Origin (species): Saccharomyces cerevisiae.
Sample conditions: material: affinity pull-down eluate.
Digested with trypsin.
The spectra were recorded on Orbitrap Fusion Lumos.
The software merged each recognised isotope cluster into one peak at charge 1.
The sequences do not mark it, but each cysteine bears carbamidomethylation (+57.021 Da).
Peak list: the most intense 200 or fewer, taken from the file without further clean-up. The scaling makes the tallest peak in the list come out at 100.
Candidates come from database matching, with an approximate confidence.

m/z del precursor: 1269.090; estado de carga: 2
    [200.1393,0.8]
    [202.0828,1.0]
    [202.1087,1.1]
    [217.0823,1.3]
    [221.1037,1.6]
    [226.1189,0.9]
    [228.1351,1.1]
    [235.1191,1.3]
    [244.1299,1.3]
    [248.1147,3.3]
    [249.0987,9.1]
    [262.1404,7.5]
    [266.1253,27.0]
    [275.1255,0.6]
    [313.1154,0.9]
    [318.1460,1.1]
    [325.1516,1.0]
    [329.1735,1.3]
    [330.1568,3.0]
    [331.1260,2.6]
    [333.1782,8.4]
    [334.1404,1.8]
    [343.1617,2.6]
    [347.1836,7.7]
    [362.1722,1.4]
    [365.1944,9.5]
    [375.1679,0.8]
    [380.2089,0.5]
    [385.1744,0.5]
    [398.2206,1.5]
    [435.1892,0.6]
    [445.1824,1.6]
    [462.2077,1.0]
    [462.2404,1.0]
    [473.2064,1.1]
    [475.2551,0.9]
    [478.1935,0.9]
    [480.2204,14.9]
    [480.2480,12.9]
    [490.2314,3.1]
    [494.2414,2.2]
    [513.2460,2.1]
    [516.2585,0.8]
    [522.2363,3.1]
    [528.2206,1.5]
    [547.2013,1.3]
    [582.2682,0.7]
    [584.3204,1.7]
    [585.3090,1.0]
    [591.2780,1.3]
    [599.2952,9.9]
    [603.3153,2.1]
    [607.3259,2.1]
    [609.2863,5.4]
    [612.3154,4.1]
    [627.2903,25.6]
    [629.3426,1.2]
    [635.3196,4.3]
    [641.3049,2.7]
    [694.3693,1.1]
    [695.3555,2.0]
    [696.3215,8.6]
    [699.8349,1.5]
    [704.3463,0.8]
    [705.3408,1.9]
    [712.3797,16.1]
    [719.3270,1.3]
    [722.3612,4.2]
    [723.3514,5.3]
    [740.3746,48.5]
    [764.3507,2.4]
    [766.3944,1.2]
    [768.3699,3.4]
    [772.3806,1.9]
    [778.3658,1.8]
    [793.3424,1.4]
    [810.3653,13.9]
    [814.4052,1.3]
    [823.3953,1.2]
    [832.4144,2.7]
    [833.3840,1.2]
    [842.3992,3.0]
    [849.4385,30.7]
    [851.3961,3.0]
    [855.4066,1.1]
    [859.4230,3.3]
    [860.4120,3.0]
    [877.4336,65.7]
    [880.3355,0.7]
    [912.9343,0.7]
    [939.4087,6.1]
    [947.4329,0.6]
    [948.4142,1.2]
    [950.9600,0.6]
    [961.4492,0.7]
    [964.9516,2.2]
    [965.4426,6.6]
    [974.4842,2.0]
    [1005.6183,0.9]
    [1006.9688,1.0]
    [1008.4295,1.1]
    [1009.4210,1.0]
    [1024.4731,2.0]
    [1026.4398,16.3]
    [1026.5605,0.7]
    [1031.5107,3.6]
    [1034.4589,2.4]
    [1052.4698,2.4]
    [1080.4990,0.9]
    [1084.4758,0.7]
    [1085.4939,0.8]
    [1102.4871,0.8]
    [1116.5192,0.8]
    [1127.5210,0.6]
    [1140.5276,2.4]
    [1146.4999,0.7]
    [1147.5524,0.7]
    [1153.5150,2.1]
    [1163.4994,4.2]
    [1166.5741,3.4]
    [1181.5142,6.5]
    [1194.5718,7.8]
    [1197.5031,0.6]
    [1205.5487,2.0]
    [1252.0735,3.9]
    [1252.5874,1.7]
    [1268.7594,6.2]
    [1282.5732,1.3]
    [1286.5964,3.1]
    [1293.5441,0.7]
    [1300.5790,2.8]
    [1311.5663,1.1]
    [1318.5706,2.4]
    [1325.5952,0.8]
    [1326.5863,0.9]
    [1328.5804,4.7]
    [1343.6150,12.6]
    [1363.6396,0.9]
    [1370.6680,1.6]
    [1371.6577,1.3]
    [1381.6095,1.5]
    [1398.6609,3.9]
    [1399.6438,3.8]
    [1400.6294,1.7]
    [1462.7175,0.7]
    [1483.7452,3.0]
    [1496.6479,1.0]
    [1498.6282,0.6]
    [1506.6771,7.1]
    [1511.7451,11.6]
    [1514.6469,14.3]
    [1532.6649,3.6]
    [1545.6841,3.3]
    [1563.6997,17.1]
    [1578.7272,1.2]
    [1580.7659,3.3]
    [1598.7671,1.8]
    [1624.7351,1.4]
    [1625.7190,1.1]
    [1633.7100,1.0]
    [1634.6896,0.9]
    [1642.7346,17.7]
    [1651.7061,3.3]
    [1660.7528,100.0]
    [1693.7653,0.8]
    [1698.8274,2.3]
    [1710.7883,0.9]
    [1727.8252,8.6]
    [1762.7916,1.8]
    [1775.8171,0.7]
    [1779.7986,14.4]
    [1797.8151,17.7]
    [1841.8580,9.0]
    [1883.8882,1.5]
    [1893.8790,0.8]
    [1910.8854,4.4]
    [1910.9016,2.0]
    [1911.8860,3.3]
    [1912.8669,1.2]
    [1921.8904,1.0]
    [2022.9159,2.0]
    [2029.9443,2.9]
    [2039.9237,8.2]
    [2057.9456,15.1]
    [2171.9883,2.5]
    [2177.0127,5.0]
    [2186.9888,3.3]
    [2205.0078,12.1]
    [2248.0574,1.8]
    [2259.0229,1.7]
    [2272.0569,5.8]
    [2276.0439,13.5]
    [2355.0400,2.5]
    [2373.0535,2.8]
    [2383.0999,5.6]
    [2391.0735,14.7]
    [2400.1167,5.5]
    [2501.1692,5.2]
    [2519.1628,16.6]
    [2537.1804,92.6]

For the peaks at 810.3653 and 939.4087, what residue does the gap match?
The difference is 129.0434, which corresponds to glutamate (E), residue mass 129.0426.

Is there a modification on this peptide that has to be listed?
No, there is none to report.

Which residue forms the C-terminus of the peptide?
Lysine, written K.

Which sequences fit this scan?
1. HQVDFIHPGYGFLSENSEFADK: 99%

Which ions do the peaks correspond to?
QV-CO internal at 200.1393 | NS internal at 202.0828 | SE internal at 217.0823 | QV internal at 228.1351 | HP internal at 235.1191 | y2-H2O at 244.1299 | b2-H2O at 248.1147 | b2-NH3 at 249.0987 | y2 at 262.1404 | b2 at 266.1253 | SEN-H2O internal at 313.1154 | PGY internal at 318.1460 | SEN internal at 331.1260 | y3 at 333.1782 | FAD internal at 334.1404 | QVD internal at 343.1617 | b3-H2O at 347.1836 | VDF internal at 362.1722 | b3 at 365.1944 | PGYG internal at 375.1679 | FIH internal at 398.2206 | SEFA internal at 435.1892 | b4-H2O at 462.2077 | y4-H2O at 462.2404 | VDFI internal at 475.2551 | NSEF internal at 478.1935 | b4 at 480.2204 | y4 at 480.2480 | QVDF internal at 490.2314 | DFIH internal at 513.2460 | PGYGF internal at 522.2363 | y5-H2O at 591.2780 | a5 at 599.2952 | y5 at 609.2863 | b5 at 627.2903 | PGYGFL internal at 635.3196 | y6 at 696.3215 | b12 2+ at 699.8349 | a6 at 712.3797 | b6-H2O at 722.3612 | b6-NH3 at 723.3514 | b6 at 740.3746 | y7-NH3 at 793.3424 | y7 at 810.3653 | a7 at 849.4385 | b15-H2O 2+ at 855.4066 | b7-H2O at 859.4230 | b7-NH3 at 860.4120 | b7 at 877.4336 | y8 at 939.4087 | y17-NH3 2+ at 947.4329 | b17 2+ at 964.9516 | b8 at 974.4842 | y9-H2O at 1008.4295 | y9 at 1026.4398 | b9 at 1031.5107 | y20-H2O 2+ at 1127.5210 | a10 at 1166.5741 | b10 at 1194.5718 | y11 at 1286.5964 | y12-H2O at 1325.5952 | y12-NH3 at 1326.5863 | y12 at 1343.6150 | a12 at 1370.6680 | b12 at 1398.6609 | a13 at 1483.7452 | y13 at 1506.6771 | b13 at 1511.7451 | y14-H2O at 1545.6841 | y14 at 1563.6997 | b14-H2O at 1580.7659 | b14 at 1598.7671 | y15-H2O at 1642.7346 | y15 at 1660.7528 | b15-NH3 at 1710.7883 | b15 at 1727.8252 | y16-H2O at 1779.7986 | y16 at 1797.8151 | b16 at 1841.8580 | y17-NH3 at 1893.8790 | y17 at 1910.8854 | y17 M+1 at 1911.8860 | a18 at 2029.9443 | b18-H2O at 2039.9237 | b18 at 2057.9456 | a19 at 2177.0127 | b19-H2O at 2186.9888 | b19 at 2205.0078 | a20 at 2248.0574 | b20-NH3 at 2259.0229 | y20 at 2272.0569 | b20 at 2276.0439 | b21-H2O at 2373.0535 | y21-NH3 at 2383.0999 | b21 at 2391.0735 | y21 at 2400.1167 | precursor at 2537.1804

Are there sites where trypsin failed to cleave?
No site was missed.

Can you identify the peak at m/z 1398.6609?
The peak at m/z 1398.6609 is assigned to b12, which represents the first 12 residues (HQVDFIHPGYGF), charge 1+.